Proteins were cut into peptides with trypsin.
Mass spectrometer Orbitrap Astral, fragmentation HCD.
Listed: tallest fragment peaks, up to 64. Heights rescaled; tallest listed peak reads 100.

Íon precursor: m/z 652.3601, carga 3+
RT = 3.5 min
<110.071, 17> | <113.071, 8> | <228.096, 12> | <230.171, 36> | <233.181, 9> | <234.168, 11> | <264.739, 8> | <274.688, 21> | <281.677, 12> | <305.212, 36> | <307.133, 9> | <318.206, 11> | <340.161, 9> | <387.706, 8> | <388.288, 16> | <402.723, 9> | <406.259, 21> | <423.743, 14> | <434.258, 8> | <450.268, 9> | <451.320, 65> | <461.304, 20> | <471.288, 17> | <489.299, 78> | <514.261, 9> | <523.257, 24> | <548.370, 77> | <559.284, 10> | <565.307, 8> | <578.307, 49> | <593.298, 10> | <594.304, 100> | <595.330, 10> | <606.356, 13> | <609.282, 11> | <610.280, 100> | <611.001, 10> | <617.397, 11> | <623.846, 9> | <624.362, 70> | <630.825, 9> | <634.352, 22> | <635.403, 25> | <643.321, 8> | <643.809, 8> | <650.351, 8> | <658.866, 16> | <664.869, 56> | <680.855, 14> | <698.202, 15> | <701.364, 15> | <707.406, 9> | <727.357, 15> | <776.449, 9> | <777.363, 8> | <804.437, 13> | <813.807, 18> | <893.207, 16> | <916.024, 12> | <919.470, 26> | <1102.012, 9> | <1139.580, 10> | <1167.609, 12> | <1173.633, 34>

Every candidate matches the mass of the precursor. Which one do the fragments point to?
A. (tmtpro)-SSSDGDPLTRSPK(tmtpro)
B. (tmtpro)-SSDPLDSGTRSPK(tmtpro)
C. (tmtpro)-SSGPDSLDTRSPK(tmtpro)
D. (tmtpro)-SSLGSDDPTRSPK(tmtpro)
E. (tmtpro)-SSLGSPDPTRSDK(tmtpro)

(B)

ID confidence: 99%
What each peak is: 274.69 [y2(2+)], 305.21 [cleaved tag], 318.21 [y3(2+)], 451.32 [y1], 548.37 [y2], 594.30 [b3], 617.40 [y3-H2O], 623.85 [y9-H2O(2+)], 635.40 [y3], 776.45 [a5], 804.44 [b5], 919.47 [b6]